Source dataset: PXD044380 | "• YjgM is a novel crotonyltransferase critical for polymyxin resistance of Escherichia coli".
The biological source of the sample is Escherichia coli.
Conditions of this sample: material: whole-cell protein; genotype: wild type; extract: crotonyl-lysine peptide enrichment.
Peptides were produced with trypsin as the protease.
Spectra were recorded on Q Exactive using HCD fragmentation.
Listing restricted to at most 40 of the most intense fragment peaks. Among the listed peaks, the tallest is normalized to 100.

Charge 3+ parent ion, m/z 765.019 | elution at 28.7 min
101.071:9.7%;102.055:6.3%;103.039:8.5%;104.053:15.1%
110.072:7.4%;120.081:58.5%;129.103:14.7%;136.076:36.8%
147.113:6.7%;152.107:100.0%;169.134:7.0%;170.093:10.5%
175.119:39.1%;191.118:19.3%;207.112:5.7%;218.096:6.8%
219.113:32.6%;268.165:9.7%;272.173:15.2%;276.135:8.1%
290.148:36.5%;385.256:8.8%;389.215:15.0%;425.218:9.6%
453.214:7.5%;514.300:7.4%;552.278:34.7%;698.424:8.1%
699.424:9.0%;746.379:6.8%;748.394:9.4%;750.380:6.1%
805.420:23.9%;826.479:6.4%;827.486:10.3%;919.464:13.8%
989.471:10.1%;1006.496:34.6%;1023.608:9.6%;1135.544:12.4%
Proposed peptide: FAAYFQQGNMESNGK[Crotonyl]YVDR
Match probability: 99%
Modifications: crotonylation on K15; Formula: C102H145N27O32S; Calculated monoisotopic mass: 2292.0270 Da; Cleavages seen: 11 of 18; Protein: Glucose-6-phosphate isomerase (pgi, P0A6T2); Location: 345-363; Neutral mass: 2292.035 Da; Order not shown by the fragments: F1-A2, F5-M10, V17-D18
Fragment matches: 175.119: y1, 389.215: y3, 552.278: y4, 748.394: y5, 805.420: y6, 919.464: y7, 1006.496: y8, 1135.544: y9, 219.113: b2, 290.148: b3, 453.214: b4, 989.471: y8-NH3, 191.118: a2, 425.218: a4, 276.135: int FQ, 101.071: Q immonium, 102.055: E immonium, 104.053: M immonium, 120.081: F immonium, 136.076: Y immonium